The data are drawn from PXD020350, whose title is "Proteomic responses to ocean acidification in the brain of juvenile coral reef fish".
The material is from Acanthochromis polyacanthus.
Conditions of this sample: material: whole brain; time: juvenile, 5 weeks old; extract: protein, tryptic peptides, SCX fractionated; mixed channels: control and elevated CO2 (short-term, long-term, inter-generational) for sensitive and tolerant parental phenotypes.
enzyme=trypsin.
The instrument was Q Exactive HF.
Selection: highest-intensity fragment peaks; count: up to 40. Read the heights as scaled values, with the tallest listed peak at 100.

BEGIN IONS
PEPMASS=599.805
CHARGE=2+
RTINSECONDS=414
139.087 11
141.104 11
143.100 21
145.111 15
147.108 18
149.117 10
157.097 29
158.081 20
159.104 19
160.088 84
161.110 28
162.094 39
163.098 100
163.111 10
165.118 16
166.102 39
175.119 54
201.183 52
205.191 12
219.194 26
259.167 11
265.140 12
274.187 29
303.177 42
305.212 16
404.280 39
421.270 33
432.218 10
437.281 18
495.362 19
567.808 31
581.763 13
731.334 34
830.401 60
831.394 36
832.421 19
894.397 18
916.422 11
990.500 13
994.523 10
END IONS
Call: [+304.2054]-VSM[+15.9949]EEQR
Estimated probability: 0.90
PTMs: an iTRAQ 8-plex tag on the N-terminus and oxidation on M3 | Molecular formula: C41[13C]7H83N14[15N]O18S | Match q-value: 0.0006 | Measured neutral mass: 1197.595 Da | Stretches of unproven order: S2-E4
Ion assignments: 175.119 = y1, 303.177 = y2, 305.212 = whole tag, 404.280 = b1, 432.218 = y3, 567.808 = parent-CH4SO^2, 731.334 = y6-CH4SO